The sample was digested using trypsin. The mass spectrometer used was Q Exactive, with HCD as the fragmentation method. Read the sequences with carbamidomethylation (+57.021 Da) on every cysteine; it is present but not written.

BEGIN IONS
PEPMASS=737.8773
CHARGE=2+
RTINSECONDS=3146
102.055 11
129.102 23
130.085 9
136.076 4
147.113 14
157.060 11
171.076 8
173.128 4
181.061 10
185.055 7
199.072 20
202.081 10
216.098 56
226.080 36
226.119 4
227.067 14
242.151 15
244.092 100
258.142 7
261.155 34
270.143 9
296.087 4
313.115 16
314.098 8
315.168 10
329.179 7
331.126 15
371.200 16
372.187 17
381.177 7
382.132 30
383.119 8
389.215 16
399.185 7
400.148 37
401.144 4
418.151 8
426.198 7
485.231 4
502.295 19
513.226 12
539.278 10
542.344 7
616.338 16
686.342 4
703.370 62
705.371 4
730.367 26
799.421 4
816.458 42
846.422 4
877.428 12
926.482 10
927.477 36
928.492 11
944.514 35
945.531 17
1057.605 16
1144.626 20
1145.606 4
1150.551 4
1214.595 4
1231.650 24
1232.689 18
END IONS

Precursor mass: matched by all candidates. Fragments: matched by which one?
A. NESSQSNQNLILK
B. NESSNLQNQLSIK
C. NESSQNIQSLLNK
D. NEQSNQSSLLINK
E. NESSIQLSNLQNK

NESSIQLSNLQNK, choice E.

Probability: 99%
Ions assigned: 147.113: y1+; 261.155: y2+; 389.215: y3+; 502.295: y4+; 616.338: y5+; 703.370: y6+; 816.458: y7+; 944.514: y8+; 1057.605: y9+; 1144.626: y10+; 1231.650: y11+; 244.092: b2+; 331.126: b3+; 418.151: b4+; 1214.595: b11+; 129.102: y1-H2O+; 130.085: y1-NH3+; 371.200: y3-H2O+; 372.187: y3-NH3+; 686.342: y6-NH3+; 799.421: y7-NH3+; 927.477: y8-NH3+; 226.080: b2-H2O+; 227.067: b2-NH3+; 313.115: b3-H2O+; 314.098: b3-NH3+; 400.148: b4-H2O+; 513.226: b5-H2O+; 216.098: a2+; 202.081: internal SN; 242.151: internal IQ; 315.168: internal LSN; 329.179: internal SIQ; 102.055: Imm-E